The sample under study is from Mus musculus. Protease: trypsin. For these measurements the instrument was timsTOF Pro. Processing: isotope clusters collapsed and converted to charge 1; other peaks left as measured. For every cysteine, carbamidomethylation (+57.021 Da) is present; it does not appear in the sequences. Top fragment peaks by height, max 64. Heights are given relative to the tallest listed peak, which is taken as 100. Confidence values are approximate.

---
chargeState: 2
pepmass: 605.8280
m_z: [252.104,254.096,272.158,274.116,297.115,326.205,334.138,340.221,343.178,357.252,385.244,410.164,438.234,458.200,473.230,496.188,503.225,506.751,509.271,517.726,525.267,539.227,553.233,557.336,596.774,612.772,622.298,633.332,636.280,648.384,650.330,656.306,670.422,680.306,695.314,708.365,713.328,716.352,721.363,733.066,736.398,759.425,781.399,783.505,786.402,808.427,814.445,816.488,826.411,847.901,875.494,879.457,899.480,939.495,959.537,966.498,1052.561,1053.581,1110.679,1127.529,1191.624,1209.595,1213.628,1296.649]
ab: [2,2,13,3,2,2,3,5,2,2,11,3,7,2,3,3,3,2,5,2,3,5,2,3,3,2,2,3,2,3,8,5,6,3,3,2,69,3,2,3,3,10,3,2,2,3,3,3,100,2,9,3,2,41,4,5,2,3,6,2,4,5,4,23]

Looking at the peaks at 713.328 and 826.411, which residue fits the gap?
A residue mass of 113.084, that of leucine or isoleucine (L/I), matches the observed gap of 113.083.

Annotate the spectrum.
{"b3": 272.158, "a4": 357.252, "b4": 385.244, "y4": 438.234, "y5": 509.271, "y6": 656.306, "y7": 713.328, "y8": 826.411, "y9-64": 875.494, "y9": 939.495}

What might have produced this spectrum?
{"SALIIGM[Oxidation]AYGAK": "99%"}